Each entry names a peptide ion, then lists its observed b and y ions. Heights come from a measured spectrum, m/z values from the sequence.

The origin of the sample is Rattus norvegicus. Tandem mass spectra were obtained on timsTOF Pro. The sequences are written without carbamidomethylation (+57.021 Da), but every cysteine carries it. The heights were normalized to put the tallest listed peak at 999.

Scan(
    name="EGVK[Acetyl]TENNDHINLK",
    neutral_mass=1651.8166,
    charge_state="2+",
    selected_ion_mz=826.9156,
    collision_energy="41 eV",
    mzs=[374.240, 456.245, 487.324, 557.293, 624.383, 686.336, 739.410, 800.378, 853.453, 967.496, 1096.538, 1166.507, 1197.586, 1279.591, 1367.691],
    intensities=[427, 999, 836, 318, 490, 545, 436, 472, 881, 336, 409, 82, 390, 563, 472],
    ann=["y3", "b4", "y4", "b5", "y5", "b6", "y6", "b7", "y7", "y8", "y9", "b10", "y10", "b11", "y11"]
)

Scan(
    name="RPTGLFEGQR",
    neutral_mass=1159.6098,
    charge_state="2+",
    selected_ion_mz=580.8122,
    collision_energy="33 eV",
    mzs=[360.199, 489.242, 525.314, 672.383, 801.425, 806.416, 858.447, 907.463, 986.505, 1004.516],
    intensities=[575, 999, 807, 452, 985, 356, 835, 835, 890, 917],
    ann=["y3", "y4", "b5", "b6", "b7", "y7", "b8", "y8", "b9", "y9"]
)

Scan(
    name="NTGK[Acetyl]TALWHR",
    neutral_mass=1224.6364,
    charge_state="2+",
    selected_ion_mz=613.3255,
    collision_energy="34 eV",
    mzs=[216.098, 273.119, 312.178, 498.257, 611.341, 682.378, 783.426, 953.532, 1010.553, 1111.601],
    intensities=[807, 433, 999, 566, 225, 408, 599, 708, 350, 275],
    ann=["b2", "b3", "y2", "y3", "y4", "y5", "y6", "y7", "y8", "y9"]
)

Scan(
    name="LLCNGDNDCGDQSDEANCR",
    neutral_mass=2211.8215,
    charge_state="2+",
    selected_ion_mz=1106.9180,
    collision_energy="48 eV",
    mzs=[335.150, 387.206, 449.193, 520.230, 558.270, 649.272, 673.297, 787.340, 851.331, 902.367, 979.390, 1062.398, 1234.446, 1311.469, 1362.505],
    intensities=[601, 559, 483, 118, 784, 709, 999, 516, 752, 226, 107, 97, 387, 505, 376],
    ann=["y2", "b3", "y3", "y4", "b5", "y5", "b6", "b7", "y7", "b8", "y8", "b9", "b11", "y11", "b12"]
)

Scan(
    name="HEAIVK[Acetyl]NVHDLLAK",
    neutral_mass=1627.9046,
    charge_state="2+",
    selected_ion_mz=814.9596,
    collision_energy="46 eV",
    mzs=[267.109, 338.146, 444.318, 451.230, 550.298, 559.345, 696.404, 720.404, 795.472, 834.447, 909.515, 933.515, 1079.621, 1178.689, 1185.601, 1291.773, 1362.810, 1491.853],
    intensities=[330, 999, 712, 912, 678, 573, 625, 591, 478, 365, 669, 660, 521, 599, 452, 87, 573, 556],
    ann=["b2", "b3", "y4", "b4", "b5", "y5", "y6", "b6", "y7", "b7", "y8", "b8", "y9", "y10", "b10", "y11", "y12", "y13"]
)

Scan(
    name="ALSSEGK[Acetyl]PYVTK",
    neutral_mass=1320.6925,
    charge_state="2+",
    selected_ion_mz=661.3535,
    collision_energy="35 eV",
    mzs=[248.160, 272.160, 347.229, 359.193, 488.235, 510.292, 607.345, 715.362, 777.451, 834.472, 963.515, 1050.547, 1074.547, 1137.579, 1250.663],
    intensities=[290, 124, 106, 609, 106, 216, 999, 89, 32, 290, 191, 330, 276, 478, 251],
    ann=["y2", "b3", "y3", "b4", "b5", "y4", "y5", "b7", "y6", "y7", "y8", "y9", "b10", "y10", "y11"]
)

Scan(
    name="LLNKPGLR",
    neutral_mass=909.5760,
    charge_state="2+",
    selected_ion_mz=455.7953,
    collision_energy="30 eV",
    mzs=[288.203, 442.277, 566.366, 570.372, 684.415, 797.499],
    intensities=[280, 915, 277, 127, 999, 296],
    ann=["y2", "y4", "b5", "y5", "y6", "y7"]
)

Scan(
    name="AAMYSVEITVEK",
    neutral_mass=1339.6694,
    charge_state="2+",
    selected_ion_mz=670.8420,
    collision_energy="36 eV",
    mzs=[437.185, 476.271, 524.217, 589.356, 718.398, 817.467, 904.499, 1067.562, 1198.602],
    intensities=[224, 612, 577, 517, 999, 86, 853, 456, 560],
    ann=["b4", "y4", "b5", "y5", "y6", "y7", "y8", "y9", "y10"]
)

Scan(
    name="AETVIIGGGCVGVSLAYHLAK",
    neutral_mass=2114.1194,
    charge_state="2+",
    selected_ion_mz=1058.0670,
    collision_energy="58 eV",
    mzs=[401.203, 514.287, 627.371, 631.356, 741.414, 902.509, 1058.599],
    intensities=[838, 717, 999, 101, 414, 515, 706],
    ann=["b4", "b5", "b6", "y5", "b8", "y8", "y10"]
)

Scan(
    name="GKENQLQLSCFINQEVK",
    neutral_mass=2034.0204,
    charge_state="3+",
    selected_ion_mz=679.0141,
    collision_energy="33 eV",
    mzs=[246.181, 439.243, 456.251, 503.282, 557.268, 562.774, 617.325, 653.316, 670.352, 683.345, 709.858, 730.409, 766.880, 798.410, 877.478, 911.495, 998.527, 1037.508, 1124.541, 1158.557, 1237.625],
    intensities=[805, 999, 951, 504, 281, 553, 524, 776, 369, 514, 107, 601, 844, 504, 582, 340, 534, 213, 87, 204, 340],
    ann=["y2", "y7^2", "b8^2", "y4", "b5", "y9^2", "y5", "b11^2", "b6", "y11^2", "b12^2", "y6", "b13^2", "b7", "y7", "b8", "b9", "y8", "y9", "b10", "y10"]
)

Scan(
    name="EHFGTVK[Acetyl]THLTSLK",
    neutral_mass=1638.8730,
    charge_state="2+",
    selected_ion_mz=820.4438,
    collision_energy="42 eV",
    mzs=[260.197, 267.109, 347.229, 414.177, 448.277, 471.199, 561.361, 572.246, 671.315, 698.420, 799.467, 841.420, 942.468, 969.573, 1068.641, 1079.527, 1192.611, 1226.710, 1293.659, 1373.779, 1493.775],
    intensities=[303, 999, 531, 664, 430, 484, 122, 356, 404, 468, 558, 367, 313, 367, 345, 377, 308, 351, 218, 414, 58],
    ann=["y2", "b2", "y3", "b3", "y4", "b4", "y5", "b5", "b6", "y6", "y7", "b7", "b8", "y8", "y9", "b9", "b10", "y11", "b11", "y12", "b13"]
)